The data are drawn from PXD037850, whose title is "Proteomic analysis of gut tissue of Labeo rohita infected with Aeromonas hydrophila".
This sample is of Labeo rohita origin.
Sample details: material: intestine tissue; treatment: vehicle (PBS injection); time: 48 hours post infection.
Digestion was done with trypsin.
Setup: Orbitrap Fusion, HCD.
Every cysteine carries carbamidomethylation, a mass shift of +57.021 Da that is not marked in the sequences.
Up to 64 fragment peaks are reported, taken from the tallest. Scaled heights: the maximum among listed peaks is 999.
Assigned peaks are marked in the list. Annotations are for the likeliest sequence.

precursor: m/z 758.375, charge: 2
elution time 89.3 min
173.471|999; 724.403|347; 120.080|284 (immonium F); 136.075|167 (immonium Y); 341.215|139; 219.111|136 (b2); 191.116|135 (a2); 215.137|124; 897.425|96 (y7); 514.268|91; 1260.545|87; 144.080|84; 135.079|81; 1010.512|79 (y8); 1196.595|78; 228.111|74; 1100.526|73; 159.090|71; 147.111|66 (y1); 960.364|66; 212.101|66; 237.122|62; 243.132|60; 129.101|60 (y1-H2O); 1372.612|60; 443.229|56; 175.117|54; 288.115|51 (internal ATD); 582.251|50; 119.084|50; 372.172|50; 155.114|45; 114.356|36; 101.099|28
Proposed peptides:
  FATDALDEVMYLK (strong, 90%)
Formula: C69H106N14O22S | Observed mass: 1514.735 Da